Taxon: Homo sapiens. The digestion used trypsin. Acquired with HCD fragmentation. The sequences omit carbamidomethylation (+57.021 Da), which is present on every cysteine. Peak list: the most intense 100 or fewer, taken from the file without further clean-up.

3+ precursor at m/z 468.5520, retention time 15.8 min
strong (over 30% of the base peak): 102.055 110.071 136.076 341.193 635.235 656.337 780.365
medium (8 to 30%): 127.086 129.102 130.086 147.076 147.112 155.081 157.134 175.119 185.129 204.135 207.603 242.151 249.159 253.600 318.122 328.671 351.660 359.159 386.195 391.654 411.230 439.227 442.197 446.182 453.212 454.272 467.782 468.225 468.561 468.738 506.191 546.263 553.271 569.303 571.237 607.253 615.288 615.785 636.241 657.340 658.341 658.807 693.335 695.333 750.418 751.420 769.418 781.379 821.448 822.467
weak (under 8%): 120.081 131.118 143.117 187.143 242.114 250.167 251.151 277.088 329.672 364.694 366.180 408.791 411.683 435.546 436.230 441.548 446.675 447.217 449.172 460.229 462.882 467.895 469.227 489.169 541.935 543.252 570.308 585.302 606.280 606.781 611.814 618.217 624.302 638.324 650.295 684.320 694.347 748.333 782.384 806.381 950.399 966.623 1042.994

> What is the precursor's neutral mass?
In daltons, 1402.634, from (m/z − 1.00728) × 3.

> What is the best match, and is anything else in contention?
KDDM[Oxidation]ELSDLHGK
How sure: confident

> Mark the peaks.
imm. E (102.055); imm. H (110.071); y1-H2O (129.102); y1-NH3 (130.086); y1 (147.112); y2 (204.135); b4²⁺ (253.600); b5²⁺ (318.122); y6²⁺ (328.671); y3 (341.193); b3 (359.159); internal SDLH (453.212); y4 (454.272); p-NH3³⁺ (462.882); b4-NH3 (489.169); b4 (506.191); y5 (569.303); y5 M+1 (570.308); b5-CH4SO (571.237); b5-NH3 (618.217); b5 (635.235); b5 M+1 (636.241); y6-H2O (638.324); y6 (656.337); y6 M+1 (657.340); y6 M+2 (658.341); b6-CH4SO (684.320); y7 (769.418)